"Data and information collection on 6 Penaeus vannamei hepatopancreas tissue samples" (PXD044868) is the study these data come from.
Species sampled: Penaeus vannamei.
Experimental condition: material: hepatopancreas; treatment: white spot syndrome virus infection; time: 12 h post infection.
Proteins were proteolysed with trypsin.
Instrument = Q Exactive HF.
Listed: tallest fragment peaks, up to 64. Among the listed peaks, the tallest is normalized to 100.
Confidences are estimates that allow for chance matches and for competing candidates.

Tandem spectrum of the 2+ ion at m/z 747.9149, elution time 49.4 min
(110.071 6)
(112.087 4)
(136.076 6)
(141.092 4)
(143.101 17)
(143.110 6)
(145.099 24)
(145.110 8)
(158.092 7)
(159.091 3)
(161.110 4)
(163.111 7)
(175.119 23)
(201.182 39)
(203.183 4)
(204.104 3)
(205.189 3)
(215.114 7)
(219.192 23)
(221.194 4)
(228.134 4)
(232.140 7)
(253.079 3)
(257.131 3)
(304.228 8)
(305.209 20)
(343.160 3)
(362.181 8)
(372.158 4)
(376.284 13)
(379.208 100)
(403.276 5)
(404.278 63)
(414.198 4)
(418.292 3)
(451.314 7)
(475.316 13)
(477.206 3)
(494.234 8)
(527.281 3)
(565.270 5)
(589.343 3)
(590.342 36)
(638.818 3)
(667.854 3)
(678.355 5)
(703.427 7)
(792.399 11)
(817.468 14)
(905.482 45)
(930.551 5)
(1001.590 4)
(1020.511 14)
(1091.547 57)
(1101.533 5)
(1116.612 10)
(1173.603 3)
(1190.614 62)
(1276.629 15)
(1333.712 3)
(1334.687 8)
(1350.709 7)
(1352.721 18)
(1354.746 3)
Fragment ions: 112.087 = Imm-R-NH3; 158.092 = y_1-NH3; 175.119 = y_1; 215.114 = y_2-NH3; 228.134 = internal-IN; 232.140 = y_2; 305.209 = tag ion; 343.160 = internal-DIN; 362.181 = y_3-NH3; 376.284 = a_1; 379.208 = y_3; 404.278 = b_1; 414.198 = internal-ADIN; 475.316 = b_2; 477.206 = y_4-NH3; 494.234 = y_4; 565.270 = y_5; 590.342 = b_3; 678.355 = y_6; 703.427 = b_4; 792.399 = y_7; 817.468 = b_5; 905.482 = y_8; 930.551 = b_6; 1001.590 = b_7; 1020.511 = y_9; 1091.547 = y_10; 1116.612 = b_8
Best match: (itraq8)-VADINLADFGR - 0.99
Modifications: an iTRAQ 8-plex tag on the N-terminus
Chemical formula: C59[13C]7H107N18[15N]O20
Mass error: +0.5 ppm
Organism: Penaeus vannamei
Measured neutral mass: 1493.815 Da
Peptide ends: one end was not made by the enzyme
Order not shown by the fragments: none